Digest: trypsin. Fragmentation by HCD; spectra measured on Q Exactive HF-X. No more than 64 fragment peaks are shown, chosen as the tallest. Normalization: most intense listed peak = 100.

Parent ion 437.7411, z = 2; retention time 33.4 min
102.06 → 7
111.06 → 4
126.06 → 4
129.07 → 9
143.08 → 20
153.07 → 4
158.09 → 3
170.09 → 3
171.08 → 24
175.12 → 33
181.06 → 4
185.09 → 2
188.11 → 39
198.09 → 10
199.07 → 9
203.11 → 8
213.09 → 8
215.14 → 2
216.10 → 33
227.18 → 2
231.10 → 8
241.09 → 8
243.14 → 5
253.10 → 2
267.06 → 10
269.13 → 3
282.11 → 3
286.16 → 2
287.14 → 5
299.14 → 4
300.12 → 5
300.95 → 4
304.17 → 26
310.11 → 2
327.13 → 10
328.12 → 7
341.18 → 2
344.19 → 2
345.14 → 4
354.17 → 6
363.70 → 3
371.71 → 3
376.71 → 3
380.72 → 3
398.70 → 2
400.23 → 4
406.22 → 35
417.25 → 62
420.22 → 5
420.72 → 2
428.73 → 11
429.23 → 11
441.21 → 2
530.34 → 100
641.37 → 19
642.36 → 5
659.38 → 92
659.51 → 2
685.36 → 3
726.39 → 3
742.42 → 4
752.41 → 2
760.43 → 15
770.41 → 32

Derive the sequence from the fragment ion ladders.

Precursor m/z 437.7411, charge 2+, neutral mass 873.468 Da.

y ladder, starting at 19.018 for water plus a proton, read from the C-terminus:
y1 175.12: +156.10 = R
y2 304.17: +129.05 = E
y3 417.25: +113.08 = L/I
y4 530.34: +113.09 = L/I
y5 659.38: +129.04 = E
y6 760.43: +101.05 = T
What is left from the last y ion to MH+: 114.04 = N

b ladder, starting at 1.007 for a proton, read from the N-terminus:
b2 216.10: +215.09 = possibly N + T, or Q + S
b3 345.14: +129.04 = E

NTELLER, calculated mass 873.456 Da, is the peptide that was matched. Telling L from I takes more than these masses.

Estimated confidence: 99%
Fragment annotation: 530.34 -> y(4) | 659.38 -> y(5) | 417.25 -> y(3) | 188.11 -> a(2) | 175.12 -> y(1) | 216.10 -> b(2) | 304.17 -> y(2) | 641.37 -> y(5)-H2O | 760.43 -> y(6) | 429.23 -> parent-NH3++ | 428.73 -> parent-H2O++ | 327.13 -> b(3)-H2O | 198.09 -> b(2)-H2O | 199.07 -> b(2)-NH3 | 231.10 -> internal TE | 203.11 -> internal TE-CO | 213.09 -> internal TE-H2O | 328.12 -> b(3)-NH3 | 102.06 -> Imm-E | 243.14 -> internal EL | 287.14 -> y(2)-NH3 | 400.23 -> y(3)-NH3 | 345.14 -> b(3) | 742.42 -> y(6)-H2O | 158.09 -> y(1)-NH3 | 380.72 -> y(6)++ | 371.71 -> y(6)-H2O++ | 441.21 -> b(4)-NH3 | 227.18 -> internal LL | 286.16 -> y(2)-H2O | 215.14 -> internal EL-CO | 344.19 -> internal TEL